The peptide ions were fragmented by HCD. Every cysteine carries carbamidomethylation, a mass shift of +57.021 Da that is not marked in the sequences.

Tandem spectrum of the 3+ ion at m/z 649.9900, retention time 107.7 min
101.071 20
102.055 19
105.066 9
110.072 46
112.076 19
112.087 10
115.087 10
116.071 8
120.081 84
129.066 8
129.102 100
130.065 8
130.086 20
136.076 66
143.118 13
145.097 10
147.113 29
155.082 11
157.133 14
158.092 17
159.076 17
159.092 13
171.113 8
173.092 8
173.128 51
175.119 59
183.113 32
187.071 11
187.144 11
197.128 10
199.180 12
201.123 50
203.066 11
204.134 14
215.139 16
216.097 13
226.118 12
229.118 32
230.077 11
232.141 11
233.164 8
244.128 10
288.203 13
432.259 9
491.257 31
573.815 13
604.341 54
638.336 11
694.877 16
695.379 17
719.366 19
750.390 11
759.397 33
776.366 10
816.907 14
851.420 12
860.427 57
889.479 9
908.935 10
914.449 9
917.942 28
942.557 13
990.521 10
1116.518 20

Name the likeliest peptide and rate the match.
  LDSDELERTGIDLGTTGR	99%

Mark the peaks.
102.055: imm E | 112.087: imm R-NH3 | 158.092: y1-NH3 | 175.119: y1 | 201.123: a2 | 229.118: b2 | 232.141: y2 | 491.257: y5 | 573.815: y11^2 | 604.341: y6 | 638.336: y12^2 | 694.877: y13^2 | 695.379: y13^2+i | 719.366: y7 | 750.390: y14-H2O^2 | 759.397: y14^2 | 816.907: y15^2 | 851.420: y16-H2O^2 | 860.427: y16^2 | 889.479: y9 | 908.935: y17-H2O^2 | 917.942: y17^2 | 990.521: y10 | 1116.518: b10